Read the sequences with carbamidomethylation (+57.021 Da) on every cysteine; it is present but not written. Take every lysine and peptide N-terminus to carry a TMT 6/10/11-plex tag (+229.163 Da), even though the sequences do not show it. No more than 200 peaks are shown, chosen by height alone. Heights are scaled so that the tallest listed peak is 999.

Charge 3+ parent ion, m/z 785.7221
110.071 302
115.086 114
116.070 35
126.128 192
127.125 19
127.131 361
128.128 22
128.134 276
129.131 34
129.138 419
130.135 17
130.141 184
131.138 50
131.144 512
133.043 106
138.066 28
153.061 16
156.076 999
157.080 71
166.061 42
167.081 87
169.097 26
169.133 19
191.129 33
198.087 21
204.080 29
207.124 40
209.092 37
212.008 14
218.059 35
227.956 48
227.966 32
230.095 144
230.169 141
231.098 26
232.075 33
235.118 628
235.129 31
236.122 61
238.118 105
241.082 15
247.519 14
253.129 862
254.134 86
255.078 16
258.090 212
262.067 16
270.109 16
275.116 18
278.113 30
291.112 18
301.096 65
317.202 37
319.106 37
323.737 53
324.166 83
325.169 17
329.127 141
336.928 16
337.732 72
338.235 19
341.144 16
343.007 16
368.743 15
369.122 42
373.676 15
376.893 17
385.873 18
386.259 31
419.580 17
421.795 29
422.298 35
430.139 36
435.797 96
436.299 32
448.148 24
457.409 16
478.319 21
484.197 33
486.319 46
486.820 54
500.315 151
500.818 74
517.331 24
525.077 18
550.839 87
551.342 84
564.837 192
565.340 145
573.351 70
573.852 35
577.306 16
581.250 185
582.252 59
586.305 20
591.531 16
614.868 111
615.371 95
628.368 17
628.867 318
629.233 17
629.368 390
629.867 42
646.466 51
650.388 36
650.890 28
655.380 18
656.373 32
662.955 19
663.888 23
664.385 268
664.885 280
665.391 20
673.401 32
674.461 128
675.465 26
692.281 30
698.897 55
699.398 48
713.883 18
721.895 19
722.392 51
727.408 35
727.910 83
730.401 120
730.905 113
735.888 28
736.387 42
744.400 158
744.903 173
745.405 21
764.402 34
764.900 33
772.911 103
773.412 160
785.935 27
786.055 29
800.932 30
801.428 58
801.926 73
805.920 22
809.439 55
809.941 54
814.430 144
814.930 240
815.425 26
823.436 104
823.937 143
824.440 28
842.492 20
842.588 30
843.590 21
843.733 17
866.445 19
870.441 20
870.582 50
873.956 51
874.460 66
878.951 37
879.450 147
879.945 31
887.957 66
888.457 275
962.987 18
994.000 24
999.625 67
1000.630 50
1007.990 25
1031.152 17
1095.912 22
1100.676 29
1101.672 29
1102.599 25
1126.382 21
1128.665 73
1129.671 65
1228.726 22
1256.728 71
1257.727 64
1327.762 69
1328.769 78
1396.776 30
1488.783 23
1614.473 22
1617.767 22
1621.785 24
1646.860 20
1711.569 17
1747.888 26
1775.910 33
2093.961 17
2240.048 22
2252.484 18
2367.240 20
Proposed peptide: SKPVEEQACGTEPCAPH, confident, 99%
Chemical formula: C93[13C]8H161N25[15N]2O33S2
Monoisotopic mass: 2354.1401 Da
Error: +1.9 ppm
Bond coverage: 16 of 16
Explained peaks:
110.071: imm. H
126.128: reporter ion
127.125: reporter ion
127.131: reporter ion
128.128: reporter ion
128.134: reporter ion
129.131: reporter ion
129.138: reporter ion
130.135: reporter ion
130.141: reporter ion
131.138: reporter ion
131.144: reporter ion
133.043: imm. C(cam)
138.066: y_1-H2O
156.076: y_1
157.080: y_1 iso1
169.097: AP internal
204.080: AC-CO internal
218.059: CG internal
230.095: PC-CO internal
230.169: whole tag
231.098: TE internal
232.075: AC internal
235.118: y_2-H2O
236.122: y_2-H2O iso1
253.129: y_2
254.134: y_2 iso1
258.090: PC internal
301.096: CGT-H2O internal
317.202: b_1
319.106: CGT internal
324.166: y_3
325.169: y_3 iso1
329.127: PCA internal
337.732: b_2^2+
338.235: b_2^2+ iso1
386.259: b_3^2+
435.797: b_4^2+
436.299: b_4^2+ iso1
448.148: CGTE internal
484.197: y_4
500.315: b_5^2+
500.818: b_5^2+ iso1
564.837: b_6^2+
565.340: b_6^2+ iso1
581.250: y_5
582.252: y_5 iso1
628.867: b_7^2+
629.368: b_7^2+ iso1
629.867: b_7^2+ iso2
646.466: a_2
655.380: b_8-H2O^2+
664.385: b_8^2+
664.885: b_8^2+ iso1
665.391: b_8^2+ iso2
674.461: b_2
675.465: b_2 iso1
692.281: y_6-H2O
735.888: b_9-NH3^2+
736.387: b_9-NH3^2+ iso1
744.400: b_9^2+
744.903: b_9^2+ iso1
745.405: b_9^2+ iso2
764.402: b_10-NH3^2+
764.900: b_10-NH3^2+ iso1
772.911: b_10^2+
773.412: b_10^2+ iso1
814.430: b_11-H2O^2+
814.930: b_11-H2O^2+ iso1
815.425: b_11-H2O^2+ iso2
823.436: b_11^2+
823.937: b_11^2+ iso1
824.440: b_11^2+ iso2
842.588: a_4
843.590: a_4 iso1
870.582: b_4
878.951: b_12-H2O^2+
879.450: b_12-NH3^2+
879.945: b_12-NH3^2+ iso1
887.957: b_12^2+
999.625: b_5
1000.630: b_5 iso1
1007.990: b_14-NH3^2+
1100.676: a_6
1101.672: a_6 iso1
1128.665: b_6
1129.671: b_6 iso1
1228.726: a_7
1256.728: b_7
1257.727: b_7 iso1
1327.762: b_8
1328.769: b_8 iso1

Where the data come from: Origin (species): Drosophila melanogaster. Experimental condition: material: embryos; time: 18-24 h after egg laying; extract: anti-HA immunoprecipitation; mixed conditions: BRWD3-HA IP and Oregon-R control IP, 3 replicates each. Cleavage enzyme: trypsin. Fragmentation was carried out by HCD, with Orbitrap Fusion as the instrument.